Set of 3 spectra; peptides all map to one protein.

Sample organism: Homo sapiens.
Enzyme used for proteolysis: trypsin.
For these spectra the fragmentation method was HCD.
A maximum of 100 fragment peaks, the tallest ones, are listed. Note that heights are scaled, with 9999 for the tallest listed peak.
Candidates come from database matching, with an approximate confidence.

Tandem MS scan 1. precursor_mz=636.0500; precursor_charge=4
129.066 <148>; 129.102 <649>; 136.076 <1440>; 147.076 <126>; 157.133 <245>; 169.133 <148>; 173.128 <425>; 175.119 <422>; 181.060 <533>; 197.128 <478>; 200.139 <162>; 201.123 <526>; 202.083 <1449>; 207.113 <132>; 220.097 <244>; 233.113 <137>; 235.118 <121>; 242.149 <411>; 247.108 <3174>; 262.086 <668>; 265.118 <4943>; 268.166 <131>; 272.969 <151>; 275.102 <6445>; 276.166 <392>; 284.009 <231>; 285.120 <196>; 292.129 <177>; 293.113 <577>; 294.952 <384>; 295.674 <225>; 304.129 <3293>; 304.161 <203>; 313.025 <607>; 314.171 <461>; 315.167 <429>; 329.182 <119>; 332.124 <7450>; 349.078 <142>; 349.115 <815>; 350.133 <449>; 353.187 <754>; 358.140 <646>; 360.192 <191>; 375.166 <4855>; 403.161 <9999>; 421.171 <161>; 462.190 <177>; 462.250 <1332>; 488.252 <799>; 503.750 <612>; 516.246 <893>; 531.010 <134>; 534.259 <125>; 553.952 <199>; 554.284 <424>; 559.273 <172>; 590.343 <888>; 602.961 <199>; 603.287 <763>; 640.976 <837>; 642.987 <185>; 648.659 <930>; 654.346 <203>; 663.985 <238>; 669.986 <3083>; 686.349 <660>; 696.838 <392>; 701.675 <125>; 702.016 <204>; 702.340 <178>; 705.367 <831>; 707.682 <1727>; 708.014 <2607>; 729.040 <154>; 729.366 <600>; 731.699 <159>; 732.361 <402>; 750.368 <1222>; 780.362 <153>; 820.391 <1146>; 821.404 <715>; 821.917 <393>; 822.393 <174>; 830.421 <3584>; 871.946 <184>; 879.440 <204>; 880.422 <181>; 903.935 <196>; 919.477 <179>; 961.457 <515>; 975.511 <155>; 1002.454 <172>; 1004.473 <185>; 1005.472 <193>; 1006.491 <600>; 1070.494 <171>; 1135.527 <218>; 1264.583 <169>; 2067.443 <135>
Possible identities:
  EYGALSNM[Oxidation]PVAKEESVDDKWTR, 99%
Peak labels:
  175.119 y1
  276.166 y2
  462.250 y3
  590.343 y4
  295.674 y4++
  705.367 y5
  353.187 y5++
  820.391 y6
  1006.491 y8
  503.750 y8++
  1135.527 y9
  1264.583 y10
  696.838 y11++
  732.361 y12++
  830.421 y14++
  553.952 y14+++
  903.935 y15++
  602.961 y15+++
  640.976 y16+++
  1004.473 y17++
  669.986 y17+++
  707.682 y18+++
  750.368 y20+++
  293.113 b2
  350.133 b3
  421.171 b4
  534.259 b5
  559.273 y9-H2O++
  821.404 y14-H2O++
  821.917 y14-NH3++
  275.102 b2-H2O
  332.124 b3-H2O
  403.161 b4-H2O
  516.246 b5-H2O
  265.118 a2
  129.066 internal GA
  169.133 internal PV-CO
  173.128 internal LS-CO
  197.128 internal PV
  200.139 internal AK
  201.123 internal LS
  202.083 internal SN
  242.149 internal GAL
  262.086 internal NM[Oxidation]
  268.166 internal PVA
  292.129 internal YGA
  315.167 internal LSN
  329.182 internal AKE
  349.115 internal SNM[Oxidation]
  654.346 internal PVAKEE
  136.076 imm(Y)
  708.014 y18+++ isotope

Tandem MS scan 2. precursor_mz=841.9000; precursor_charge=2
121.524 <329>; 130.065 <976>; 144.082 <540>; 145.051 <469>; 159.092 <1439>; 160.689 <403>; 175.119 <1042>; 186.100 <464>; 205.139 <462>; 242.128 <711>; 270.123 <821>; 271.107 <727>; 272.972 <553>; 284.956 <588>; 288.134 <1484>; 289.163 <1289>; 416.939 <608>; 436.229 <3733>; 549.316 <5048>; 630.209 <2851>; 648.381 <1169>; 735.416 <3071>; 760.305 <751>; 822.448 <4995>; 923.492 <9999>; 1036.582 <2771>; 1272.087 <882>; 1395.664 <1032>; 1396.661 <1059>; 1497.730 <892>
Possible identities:
  WTEDN[Deamidated]ITSSVLFNR, 99%
Peak labels:
  175.119 y1
  289.163 y2
  436.229 y3
  549.316 y4
  648.381 y5
  735.416 y6
  822.448 y7
  923.492 y8
  1036.582 y9
  1395.664 y12
  288.134 b2
  760.305 b6
  270.123 b2-H2O
  630.209 b5-NH3
  159.092 imm(W)
  1396.661 y12 isotope

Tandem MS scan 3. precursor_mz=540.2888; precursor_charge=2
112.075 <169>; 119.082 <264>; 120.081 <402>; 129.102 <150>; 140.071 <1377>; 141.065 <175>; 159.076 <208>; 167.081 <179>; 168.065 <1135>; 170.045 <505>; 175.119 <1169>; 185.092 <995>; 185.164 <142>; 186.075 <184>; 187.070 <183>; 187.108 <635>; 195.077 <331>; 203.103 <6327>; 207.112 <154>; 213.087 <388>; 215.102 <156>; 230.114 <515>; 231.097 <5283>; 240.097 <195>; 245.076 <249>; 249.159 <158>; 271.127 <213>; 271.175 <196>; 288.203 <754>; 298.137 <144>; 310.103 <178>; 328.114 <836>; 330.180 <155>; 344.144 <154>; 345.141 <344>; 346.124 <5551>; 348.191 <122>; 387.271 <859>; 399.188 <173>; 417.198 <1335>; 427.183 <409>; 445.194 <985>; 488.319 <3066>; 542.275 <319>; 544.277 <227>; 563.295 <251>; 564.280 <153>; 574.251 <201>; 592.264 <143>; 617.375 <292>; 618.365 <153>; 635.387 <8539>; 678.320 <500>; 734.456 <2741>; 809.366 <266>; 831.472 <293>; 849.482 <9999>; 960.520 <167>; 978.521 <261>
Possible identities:
  TQ[Deamidated]DVFTVIR, 99%
Peak labels:
  175.119 y1
  288.203 y2
  387.271 y3
  488.319 y4
  635.387 y5
  734.456 y6
  849.482 y7
  978.521 y8
  231.097 b2
  346.124 b3
  445.194 b4
  592.264 b5
  271.175 y2-NH3
  617.375 y5-H2O
  618.365 y5-NH3
  831.472 y7-H2O
  960.520 y8-H2O
  213.087 b2-H2O
  328.114 b3-H2O
  427.183 b4-H2O
  574.251 b5-H2O
  203.103 a2
  417.198 a4
  187.108 internal DV-CO
  215.102 internal DV
  245.076 internal Q[Deamidated]D
  330.180 internal VFT-H2O
  344.144 internal Q[Deamidated]DV
  348.191 internal VFT
  120.081 imm(F)

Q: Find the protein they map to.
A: Glutamyl aminopeptidase (ENPEP, Q07075).

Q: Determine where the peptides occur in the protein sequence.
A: EYGALSNMPVAKEESVDDKWTR (252-273), WTEDNITSSVLFNR (585-598), TQDVFTVIR (847-855).

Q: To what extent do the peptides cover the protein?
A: They cover 45 of 957 residues (5%).